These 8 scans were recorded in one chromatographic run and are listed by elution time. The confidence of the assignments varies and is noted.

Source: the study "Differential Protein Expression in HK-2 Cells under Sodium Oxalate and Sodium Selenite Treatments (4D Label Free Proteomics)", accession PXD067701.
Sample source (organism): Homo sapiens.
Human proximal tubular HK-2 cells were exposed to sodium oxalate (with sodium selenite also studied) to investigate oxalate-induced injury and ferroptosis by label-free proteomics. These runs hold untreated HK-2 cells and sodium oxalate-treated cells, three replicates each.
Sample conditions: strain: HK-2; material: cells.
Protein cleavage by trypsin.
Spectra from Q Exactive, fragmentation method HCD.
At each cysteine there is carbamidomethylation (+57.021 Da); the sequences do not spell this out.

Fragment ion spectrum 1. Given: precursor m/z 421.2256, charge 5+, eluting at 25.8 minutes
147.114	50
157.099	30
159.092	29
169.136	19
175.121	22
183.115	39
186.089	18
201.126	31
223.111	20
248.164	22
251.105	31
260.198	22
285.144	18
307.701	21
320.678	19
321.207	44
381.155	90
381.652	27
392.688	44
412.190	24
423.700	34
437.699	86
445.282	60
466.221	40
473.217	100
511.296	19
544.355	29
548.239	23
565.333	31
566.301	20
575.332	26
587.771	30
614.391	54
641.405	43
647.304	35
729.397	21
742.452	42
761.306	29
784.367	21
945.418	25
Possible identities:
1. TANKDHLVTAYNHLFETK: low, 60%
Measured neutral mass: 2101.092 Da
Assigned peaks:
147.114,y1
248.164,y2
223.111,b6 3+

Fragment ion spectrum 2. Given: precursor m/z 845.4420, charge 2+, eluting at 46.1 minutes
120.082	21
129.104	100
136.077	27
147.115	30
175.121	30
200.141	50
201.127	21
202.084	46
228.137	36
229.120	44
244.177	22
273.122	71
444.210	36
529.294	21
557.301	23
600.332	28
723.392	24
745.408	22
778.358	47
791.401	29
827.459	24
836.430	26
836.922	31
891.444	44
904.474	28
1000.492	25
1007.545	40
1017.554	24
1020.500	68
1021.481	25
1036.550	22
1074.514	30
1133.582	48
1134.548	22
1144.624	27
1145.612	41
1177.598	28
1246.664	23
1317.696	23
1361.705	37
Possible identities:
1. AEKDLLELSCNELR: high, 90%
Mods: only the fixed ones
Monoisotopic mass: 1688.8403 Da
Protein's organism: Homo sapiens
Measured neutral mass: 1688.869 Da
Assigned peaks:
175.121,y1
778.358,y6
891.444,y7
1020.500,y8
1133.582,y9
1246.664,y10
1361.705,y11
745.408,y12 2+
444.210,b4
557.301,b5
836.430,precursor-H2O 2+
836.922,precursor-NH3 2+

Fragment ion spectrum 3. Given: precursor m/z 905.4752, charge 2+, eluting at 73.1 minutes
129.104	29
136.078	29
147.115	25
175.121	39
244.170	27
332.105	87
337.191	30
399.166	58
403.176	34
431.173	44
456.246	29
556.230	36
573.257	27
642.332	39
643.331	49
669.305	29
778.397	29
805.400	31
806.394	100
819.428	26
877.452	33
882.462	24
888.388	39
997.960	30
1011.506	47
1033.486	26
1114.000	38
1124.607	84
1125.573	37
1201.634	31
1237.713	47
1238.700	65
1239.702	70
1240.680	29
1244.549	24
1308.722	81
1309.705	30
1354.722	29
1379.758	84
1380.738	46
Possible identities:
1. CGNVAAILELDEHLQK: high, 90%
Mods: only the fixed ones
Monoisotopic mass: 1808.9091 Da
Protein's organism: Homo sapiens
Measured neutral mass: 1808.936 Da
Assigned peaks:
147.115,y1
882.462,y7
1011.506,y8
1124.607,y9
1308.722,y11
1379.758,y12
332.105,b3
431.173,b4
573.257,b6
129.104,y1-H2O
556.230,b6-NH3
669.305,b7-NH3
403.176,a4

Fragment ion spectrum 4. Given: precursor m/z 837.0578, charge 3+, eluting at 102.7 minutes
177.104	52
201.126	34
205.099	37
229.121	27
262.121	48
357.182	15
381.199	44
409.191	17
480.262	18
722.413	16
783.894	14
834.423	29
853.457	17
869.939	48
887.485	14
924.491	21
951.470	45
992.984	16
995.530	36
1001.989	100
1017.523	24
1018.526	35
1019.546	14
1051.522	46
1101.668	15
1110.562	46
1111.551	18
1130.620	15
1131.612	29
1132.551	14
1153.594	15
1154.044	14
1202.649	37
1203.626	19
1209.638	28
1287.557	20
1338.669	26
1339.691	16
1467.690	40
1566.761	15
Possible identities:
1. DLVQLTHYHDPEMDFFENMK: low, 60%
Measured neutral mass: 2508.152 Da
Assigned peaks:
1287.557,y10
229.121,b2
201.126,a2

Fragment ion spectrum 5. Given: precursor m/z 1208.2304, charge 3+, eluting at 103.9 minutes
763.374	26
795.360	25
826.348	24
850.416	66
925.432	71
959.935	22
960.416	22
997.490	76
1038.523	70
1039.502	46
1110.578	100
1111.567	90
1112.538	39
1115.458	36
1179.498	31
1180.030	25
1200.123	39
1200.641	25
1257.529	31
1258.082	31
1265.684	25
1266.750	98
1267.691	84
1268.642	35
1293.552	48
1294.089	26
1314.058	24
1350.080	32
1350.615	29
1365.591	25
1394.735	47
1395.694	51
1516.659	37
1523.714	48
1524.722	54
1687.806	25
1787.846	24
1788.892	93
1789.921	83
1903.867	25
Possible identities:
1. TGGMSASPHVLPDDSHMDTYEQGVLFSSLCLDR: high, 90%
Mods: only the fixed ones
Monoisotopic mass: 3621.6174 Da
Protein's organism: Homo sapiens
Measured neutral mass: 3621.669 Da
Assigned peaks:
763.374,y6
850.416,y7
997.490,y8
1110.578,y9
1394.735,y12
1787.846,y15
826.348,b9
925.432,b10
1038.523,b11
1365.591,b14
795.360,b16 2+

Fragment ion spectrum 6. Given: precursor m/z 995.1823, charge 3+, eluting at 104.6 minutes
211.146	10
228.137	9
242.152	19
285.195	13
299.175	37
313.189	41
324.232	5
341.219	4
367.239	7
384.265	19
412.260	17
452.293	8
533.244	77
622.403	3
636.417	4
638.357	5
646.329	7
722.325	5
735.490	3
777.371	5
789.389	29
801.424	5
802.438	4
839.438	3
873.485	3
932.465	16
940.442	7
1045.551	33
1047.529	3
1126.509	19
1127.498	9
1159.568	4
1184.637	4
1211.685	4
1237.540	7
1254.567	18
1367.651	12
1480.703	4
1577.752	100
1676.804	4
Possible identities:
1. LQDAFSSIGQSCHLDLPQIAVVGGQSAGK: low, 60%
Measured neutral mass: 2982.525 Da
Assigned peaks:
802.438,y9
873.485,y10
1211.685,y13
242.152,b2
1047.529,b10
Further peaks fit a co-eluting peptide: AIGAVPLIQGEYMIPCEK/2 at m/z 995.03, with b4 313.189, b5 412.260, y4 533.244, y5 646.329, y6 777.371, y10 1254.567, y11 1367.651

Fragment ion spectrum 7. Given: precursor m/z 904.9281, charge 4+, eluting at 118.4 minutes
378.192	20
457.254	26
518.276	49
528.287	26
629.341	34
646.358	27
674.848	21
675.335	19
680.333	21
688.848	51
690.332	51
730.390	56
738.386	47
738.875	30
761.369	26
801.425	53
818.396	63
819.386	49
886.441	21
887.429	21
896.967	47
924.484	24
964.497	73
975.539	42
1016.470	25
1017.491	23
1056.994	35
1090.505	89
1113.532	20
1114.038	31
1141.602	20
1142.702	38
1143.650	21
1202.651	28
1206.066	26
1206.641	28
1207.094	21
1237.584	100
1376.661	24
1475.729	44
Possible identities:
1. MVFYIEACESGSMMNHLPDNINVYATTAANPR: low, 60%
Measured neutral mass: 3615.683 Da
Assigned peaks:
457.254,y4
528.287,y5
629.341,y6
730.390,y7
801.425,y8
964.497,y9
1237.584,y23 2+
1113.532,y20-NH3 2+
1114.038,y20-NH3 2+ isotope

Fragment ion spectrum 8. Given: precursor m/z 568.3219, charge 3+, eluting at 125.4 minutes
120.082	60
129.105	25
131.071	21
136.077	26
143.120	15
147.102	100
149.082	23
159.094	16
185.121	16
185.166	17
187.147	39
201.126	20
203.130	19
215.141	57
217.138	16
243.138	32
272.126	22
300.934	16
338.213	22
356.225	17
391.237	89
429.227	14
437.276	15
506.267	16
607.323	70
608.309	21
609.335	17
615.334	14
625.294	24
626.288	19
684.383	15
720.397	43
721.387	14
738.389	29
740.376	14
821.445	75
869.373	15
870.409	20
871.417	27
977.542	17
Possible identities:
1. EILVGDVGVTITDPFK: high, 90%
Mods: none
Monoisotopic mass: 1701.9189 Da
Protein's organism: Homo sapiens
Measured neutral mass: 1701.944 Da
Assigned peaks:
391.237,y3
506.267,y4
607.323,y5
720.397,y6
821.445,y7
977.542,y9
243.138,b2
356.225,b3
129.105,y1-H2O
338.213,b3-H2O
437.276,b4-H2O
609.335,b6-H2O
215.141,a2
201.126,VT internal
272.126,VGD internal
120.082,immonium F